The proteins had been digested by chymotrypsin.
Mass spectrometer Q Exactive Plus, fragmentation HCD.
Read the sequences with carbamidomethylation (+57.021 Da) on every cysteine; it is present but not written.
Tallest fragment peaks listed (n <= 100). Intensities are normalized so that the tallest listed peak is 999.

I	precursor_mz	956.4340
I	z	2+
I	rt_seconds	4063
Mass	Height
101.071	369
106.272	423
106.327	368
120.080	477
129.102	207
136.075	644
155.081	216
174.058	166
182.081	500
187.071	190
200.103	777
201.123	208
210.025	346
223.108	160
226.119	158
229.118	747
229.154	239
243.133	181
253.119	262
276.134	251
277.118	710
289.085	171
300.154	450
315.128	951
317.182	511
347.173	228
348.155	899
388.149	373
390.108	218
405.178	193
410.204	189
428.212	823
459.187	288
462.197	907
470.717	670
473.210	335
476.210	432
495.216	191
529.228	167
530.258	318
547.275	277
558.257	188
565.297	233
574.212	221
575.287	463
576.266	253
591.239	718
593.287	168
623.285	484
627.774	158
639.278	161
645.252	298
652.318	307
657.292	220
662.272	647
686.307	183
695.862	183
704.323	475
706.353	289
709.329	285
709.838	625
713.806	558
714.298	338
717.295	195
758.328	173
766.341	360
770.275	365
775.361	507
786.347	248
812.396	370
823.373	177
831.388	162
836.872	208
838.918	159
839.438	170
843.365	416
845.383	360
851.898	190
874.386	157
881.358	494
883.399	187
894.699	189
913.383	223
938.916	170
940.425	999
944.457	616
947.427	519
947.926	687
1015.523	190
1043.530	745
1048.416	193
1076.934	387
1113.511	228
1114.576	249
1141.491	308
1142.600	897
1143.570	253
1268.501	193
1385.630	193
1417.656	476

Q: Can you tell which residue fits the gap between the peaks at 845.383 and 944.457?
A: A difference of 99.074 is observed; it matches valine (V), residue mass 99.068.

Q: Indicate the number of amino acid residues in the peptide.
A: 17 residues long.

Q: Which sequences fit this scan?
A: (ac)-MDSQGRKVVVCDNGTGF, 99%

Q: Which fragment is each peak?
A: immonium Q = 101.071, immonium F = 120.080, b1 = 174.058, y2 = 223.108, b2 = 289.085, CDN internal = 390.108, y5 = 495.216, b12++ = 709.329, b6 = 717.295, b13++ = 766.341, y7 = 770.275, b14-NH3++ = 786.347, y15++ = 812.396, b15-NH3++ = 836.872, b7 = 845.383, b8 = 944.457, p-H2O++ = 947.427, p-NH3++ = 947.926, b9 = 1043.530, b10 = 1142.600, b12 = 1417.656

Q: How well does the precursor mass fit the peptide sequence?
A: The calculated m/z equals 956.4380; accordingly, the error equals -4.2 ppm.

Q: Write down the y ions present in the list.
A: y2, y5, y7 and y15.